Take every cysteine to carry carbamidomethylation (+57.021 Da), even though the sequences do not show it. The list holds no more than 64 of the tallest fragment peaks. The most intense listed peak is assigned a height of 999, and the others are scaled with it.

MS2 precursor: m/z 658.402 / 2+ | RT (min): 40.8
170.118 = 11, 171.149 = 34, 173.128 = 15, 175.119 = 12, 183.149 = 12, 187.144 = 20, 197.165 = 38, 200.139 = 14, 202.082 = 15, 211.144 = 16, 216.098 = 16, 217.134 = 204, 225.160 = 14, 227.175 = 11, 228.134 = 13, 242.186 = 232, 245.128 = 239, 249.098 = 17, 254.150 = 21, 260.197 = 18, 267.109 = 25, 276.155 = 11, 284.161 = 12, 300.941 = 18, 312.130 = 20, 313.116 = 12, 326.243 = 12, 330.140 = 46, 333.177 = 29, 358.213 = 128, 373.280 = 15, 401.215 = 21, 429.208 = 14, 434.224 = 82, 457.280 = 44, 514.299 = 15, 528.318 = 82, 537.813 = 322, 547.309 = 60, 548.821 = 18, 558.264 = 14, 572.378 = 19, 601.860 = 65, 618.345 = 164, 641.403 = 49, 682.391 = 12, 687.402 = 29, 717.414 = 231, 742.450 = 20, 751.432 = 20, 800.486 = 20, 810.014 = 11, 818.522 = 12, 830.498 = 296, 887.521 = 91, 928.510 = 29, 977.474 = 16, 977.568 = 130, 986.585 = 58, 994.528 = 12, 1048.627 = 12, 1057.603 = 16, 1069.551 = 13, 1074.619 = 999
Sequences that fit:
- LKPFIVAITGEK [0.99]
Modified residues: none; Chemical formula: C63H106N14O16; Explained intensity: 79%; Bond coverage: 10 of 11; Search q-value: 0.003; Precursor neutral mass: 1314.789 Da; Termini: one end was not made by the enzyme; Order not shown by the fragments: E11-K12
Fragment ions: y2 at 276.155 | y3 at 333.177 | y4 at 434.224 | y5 at 547.309 | y6 at 618.345 | y7 at 717.414 | y8 at 830.498 | y9 at 977.568 | y10 at 1074.619 | y10²⁺ at 537.813 | y11²⁺ at 601.860 | b2 at 242.186 | b2-NH3 at 225.160 | int(PF-CO) at 217.134 | int(PF) at 245.128 | int(PFI) at 358.213 | int(PFIV) at 457.280 | int(PFIVA) at 528.318 | int(PFIVAI) at 641.403

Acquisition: The digestion used trypsin. Fragmentation by HCD; spectra measured on Q Exactive HF.